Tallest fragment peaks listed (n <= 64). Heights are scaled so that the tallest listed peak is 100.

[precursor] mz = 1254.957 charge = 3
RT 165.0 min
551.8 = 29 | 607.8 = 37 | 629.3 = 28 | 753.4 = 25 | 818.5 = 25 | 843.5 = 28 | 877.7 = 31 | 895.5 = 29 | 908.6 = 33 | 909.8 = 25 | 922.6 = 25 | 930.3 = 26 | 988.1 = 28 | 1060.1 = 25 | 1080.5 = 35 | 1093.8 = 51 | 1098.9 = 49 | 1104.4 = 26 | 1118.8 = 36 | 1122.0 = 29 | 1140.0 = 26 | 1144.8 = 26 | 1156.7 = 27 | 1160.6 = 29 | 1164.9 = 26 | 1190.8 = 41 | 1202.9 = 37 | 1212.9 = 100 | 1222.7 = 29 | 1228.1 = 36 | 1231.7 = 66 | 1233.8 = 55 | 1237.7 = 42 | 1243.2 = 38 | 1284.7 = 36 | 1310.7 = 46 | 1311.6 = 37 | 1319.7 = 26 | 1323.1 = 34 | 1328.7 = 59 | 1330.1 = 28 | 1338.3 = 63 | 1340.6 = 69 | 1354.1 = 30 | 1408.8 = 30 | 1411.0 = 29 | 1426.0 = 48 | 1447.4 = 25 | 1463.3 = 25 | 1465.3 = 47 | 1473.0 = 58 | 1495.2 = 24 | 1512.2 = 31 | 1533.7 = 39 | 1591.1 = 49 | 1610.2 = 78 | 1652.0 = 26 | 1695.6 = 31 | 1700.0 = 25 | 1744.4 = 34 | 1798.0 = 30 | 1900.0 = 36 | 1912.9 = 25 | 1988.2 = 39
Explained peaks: y6 753.4 | y12 1310.7 | y13 +D 1426.0 | y17++ 908.6 | y22++ 1144.8 | y29++ 1495.2 | b26++ 1340.6 | y13-NH3 1408.8 | b8-NH3 843.5 | b12-H2O 1284.7 | b23-H2O++ or b23-NH3++ 1160.6 | y12 M+1 1311.6
Possible identities:
- DAVFNIISEVITGDNASVTYGAVDNLSSGVTTYVNR at M+1 0.55
Measured neutral mass: 3761.849 Da (M+1 peak)

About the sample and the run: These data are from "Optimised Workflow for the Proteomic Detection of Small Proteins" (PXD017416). The sample comes from Bacillus subtilis subsp. subtilis str. 168. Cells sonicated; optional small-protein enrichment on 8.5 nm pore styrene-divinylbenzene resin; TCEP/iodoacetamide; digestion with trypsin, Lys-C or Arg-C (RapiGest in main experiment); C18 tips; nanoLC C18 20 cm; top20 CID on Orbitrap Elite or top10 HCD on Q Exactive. Conditions of this sample: strain: 168 trp+; material: cells; extract: trypsin digest; method: LTQ Orbitrap Elite, CID. Cleaved with trypsin. Fragmentation | CID. Fragments were measured at unit resolution, so match them within 0.5 m/z.